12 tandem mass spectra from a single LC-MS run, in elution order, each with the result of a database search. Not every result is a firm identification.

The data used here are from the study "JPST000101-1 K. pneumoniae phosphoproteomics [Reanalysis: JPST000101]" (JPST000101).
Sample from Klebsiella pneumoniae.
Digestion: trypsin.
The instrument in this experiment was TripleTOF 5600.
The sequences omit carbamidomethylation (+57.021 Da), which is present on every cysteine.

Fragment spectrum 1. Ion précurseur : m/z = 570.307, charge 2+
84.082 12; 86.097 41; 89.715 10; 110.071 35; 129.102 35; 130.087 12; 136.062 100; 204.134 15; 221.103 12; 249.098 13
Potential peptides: {"KIAES(ph)IITGK": 0.40, "KIAESIIT(ph)GK": 0.20}
Assignments (top candidate): 84.082 = K-NH3 immonium; 86.097 = L/I immonium; 129.102 = y1-H2O; 130.087 = y1-NH3; 204.134 = y2

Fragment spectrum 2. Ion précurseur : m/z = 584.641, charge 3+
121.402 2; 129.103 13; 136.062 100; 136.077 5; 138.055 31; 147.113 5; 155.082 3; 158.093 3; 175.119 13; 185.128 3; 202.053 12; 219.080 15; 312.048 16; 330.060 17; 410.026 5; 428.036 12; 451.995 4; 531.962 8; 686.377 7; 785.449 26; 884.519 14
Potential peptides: {"AM(ox)LAAEQHVVTPALER": 0.90}
Assignments: 155.082 = b2-CH4SO; 158.093 = y1-NH3; 175.119 = y1; 219.080 = b2; 686.377 = y6; 785.449 = y7; 884.519 = y8

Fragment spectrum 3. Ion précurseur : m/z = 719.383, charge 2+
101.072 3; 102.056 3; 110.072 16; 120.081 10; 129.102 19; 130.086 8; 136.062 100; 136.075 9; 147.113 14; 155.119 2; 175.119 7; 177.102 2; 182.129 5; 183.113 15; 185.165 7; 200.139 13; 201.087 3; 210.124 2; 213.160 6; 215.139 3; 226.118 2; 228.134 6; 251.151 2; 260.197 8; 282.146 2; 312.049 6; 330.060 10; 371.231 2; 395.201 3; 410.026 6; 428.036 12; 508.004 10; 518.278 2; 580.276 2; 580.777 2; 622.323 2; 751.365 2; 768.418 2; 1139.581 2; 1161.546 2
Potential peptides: {"QVAEELHLEEIK": 0.90}
Assignments: 101.072 = a1; 102.056 = E immonium; 110.072 = H immonium; 129.102 = y1-H2O; 130.086 = y1-NH3; 147.113 = y1; 200.139 = a2; 210.124 = b2-H2O; 228.134 = b2; 260.197 = y2; 282.146 = b3-NH3; 371.231 = y3-H2O; 395.201 = b7-H2O++; 518.278 = y4; 580.777 = b10-H2O++; 768.418 = y6; 1139.581 = y9; 1161.546 = b10-NH3

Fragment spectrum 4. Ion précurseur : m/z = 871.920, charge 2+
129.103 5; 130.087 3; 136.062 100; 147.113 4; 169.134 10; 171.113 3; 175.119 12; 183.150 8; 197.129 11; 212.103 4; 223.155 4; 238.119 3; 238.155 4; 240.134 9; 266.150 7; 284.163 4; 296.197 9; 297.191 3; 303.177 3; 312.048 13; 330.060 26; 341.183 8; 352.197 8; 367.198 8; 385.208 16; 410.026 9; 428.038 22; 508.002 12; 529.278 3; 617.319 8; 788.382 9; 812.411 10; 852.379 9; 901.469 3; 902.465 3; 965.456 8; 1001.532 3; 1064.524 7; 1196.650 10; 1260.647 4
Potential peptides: {"STLT(ph)PVVISNM(ox)DEIK": 0.75, "S(ph)TLTPVVISNM(ox)DEIK": 0.10}
Assignments (top candidate): 129.103 = y1-H2O; 130.087 = y1-NH3; 147.113 = y1; 284.163 = b3-H2O; 385.208 = b4-H3PO4; 788.382 = y7-CH4SO; 852.379 = y7; 965.456 = y8; 1064.524 = y9; 1196.650 = y11-CH4SO; 1260.647 = y11

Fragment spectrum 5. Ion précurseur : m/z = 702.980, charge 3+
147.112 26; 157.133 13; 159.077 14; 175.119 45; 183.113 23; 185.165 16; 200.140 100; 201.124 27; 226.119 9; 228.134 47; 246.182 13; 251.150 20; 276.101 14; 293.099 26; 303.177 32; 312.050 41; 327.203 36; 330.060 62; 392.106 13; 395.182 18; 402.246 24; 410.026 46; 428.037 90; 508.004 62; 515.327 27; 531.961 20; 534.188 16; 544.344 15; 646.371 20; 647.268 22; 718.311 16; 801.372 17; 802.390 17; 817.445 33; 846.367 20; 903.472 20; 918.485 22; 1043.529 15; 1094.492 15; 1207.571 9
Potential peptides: {"NIVLCCAAGM(ox)STS(ph)MLVQR": 0.40, "NIVLCCAAGM(ox)S(ph)TSMLVQR": 0.30, "NIVLCCAAGM(ox)ST(ph)SMLVQR": 0.20}
Assignments (top candidate): 175.119 = y1; 200.140 = a2; 228.134 = b2; 303.177 = y2; 327.203 = b3; 392.106 = int(CCA); 402.246 = y3; 515.327 = y4; 646.371 = y5; 903.472 = y8-H3PO4
Another precursor seems to contribute: M(ox)QEEIAQLEVTGESGAGLVK, charge 3, m/z 702.35; its peaks: 147.112 = y1; 246.182 = y2; 276.101 = b2; 534.188 = b4; 544.344 = y6; 647.268 = b5; 718.311 = b6; 817.445 = y9; 846.367 = b7; 918.485 = y10

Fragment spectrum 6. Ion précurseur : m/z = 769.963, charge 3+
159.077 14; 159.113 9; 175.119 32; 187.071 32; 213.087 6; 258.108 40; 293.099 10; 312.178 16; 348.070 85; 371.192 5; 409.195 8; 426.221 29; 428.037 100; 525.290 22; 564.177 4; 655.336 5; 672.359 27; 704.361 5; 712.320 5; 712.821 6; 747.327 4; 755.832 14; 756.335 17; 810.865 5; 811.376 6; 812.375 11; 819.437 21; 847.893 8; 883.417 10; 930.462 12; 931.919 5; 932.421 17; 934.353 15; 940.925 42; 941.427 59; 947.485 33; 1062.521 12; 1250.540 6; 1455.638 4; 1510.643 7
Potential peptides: none found

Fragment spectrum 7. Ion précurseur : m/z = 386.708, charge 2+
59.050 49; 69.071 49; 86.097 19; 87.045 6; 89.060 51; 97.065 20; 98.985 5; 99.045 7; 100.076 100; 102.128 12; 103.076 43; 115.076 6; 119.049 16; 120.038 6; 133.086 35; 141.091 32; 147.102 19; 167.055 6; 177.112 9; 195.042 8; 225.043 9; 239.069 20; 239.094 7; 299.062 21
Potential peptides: unknown

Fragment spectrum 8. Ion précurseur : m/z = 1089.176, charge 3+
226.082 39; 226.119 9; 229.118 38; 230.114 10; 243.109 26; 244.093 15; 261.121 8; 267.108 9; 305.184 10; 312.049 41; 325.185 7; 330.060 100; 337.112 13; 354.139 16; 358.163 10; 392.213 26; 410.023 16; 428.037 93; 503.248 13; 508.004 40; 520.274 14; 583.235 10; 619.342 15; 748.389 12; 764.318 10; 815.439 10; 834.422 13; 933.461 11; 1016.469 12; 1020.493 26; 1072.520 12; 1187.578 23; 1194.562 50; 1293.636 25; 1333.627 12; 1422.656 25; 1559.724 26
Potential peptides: no reliable match

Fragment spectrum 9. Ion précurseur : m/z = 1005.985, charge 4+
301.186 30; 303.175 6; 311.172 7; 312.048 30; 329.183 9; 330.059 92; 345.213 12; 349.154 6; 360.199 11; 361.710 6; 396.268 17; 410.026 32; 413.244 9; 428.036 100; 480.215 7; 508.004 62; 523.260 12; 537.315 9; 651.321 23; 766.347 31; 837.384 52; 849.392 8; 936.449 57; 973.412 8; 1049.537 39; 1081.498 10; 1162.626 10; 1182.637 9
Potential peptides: no confident match

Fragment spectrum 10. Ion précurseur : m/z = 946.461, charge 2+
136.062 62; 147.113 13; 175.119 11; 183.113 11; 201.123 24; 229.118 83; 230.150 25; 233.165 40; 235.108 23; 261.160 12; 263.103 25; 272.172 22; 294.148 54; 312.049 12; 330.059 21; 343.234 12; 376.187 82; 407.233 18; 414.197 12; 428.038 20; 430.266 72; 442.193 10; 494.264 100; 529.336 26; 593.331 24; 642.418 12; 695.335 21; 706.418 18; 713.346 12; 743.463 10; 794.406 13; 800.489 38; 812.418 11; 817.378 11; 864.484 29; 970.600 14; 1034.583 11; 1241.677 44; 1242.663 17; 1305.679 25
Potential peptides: {"IDFIDS(ph)SGLGTLVSLM(ox)K": 0.60, "IDFIDSS(ph)GLGTLVSLM(ox)K": 0.35}
Assignments (top candidate): 147.113 = y1; 201.123 = a2; 229.118 = b2; 230.150 = y2-CH4SO; 233.165 = int(FI-CO); 235.108 = int(DF-CO); 261.160 = int(FI); 263.103 = int(DF); 294.148 = y2; 343.234 = y3-CH4SO; 376.187 = b3; 407.233 = y3; 430.266 = y4-CH4SO; 494.264 = y4; 529.336 = y5-CH4SO; 593.331 = y5; 642.418 = y6-CH4SO; 706.418 = y6; 743.463 = y7-CH4SO; 800.489 = y8-CH4SO; 817.378 = b8-H3PO4; 864.484 = y8; 1034.583 = y10; 1305.679 = y13-H3PO4

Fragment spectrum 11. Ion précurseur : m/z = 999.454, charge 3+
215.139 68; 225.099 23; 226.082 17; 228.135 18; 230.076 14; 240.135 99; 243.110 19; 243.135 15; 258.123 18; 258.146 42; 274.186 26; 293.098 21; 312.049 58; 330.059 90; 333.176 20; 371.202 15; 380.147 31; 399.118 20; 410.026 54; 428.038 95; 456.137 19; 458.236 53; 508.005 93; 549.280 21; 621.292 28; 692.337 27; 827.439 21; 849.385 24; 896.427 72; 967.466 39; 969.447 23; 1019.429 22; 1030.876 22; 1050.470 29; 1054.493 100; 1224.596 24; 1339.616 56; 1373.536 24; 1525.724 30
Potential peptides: unassigned

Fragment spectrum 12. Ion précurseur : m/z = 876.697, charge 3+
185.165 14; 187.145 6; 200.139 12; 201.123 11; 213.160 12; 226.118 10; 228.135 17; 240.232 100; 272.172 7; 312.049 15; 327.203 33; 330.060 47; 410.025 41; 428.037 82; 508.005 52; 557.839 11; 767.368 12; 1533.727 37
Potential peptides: unidentified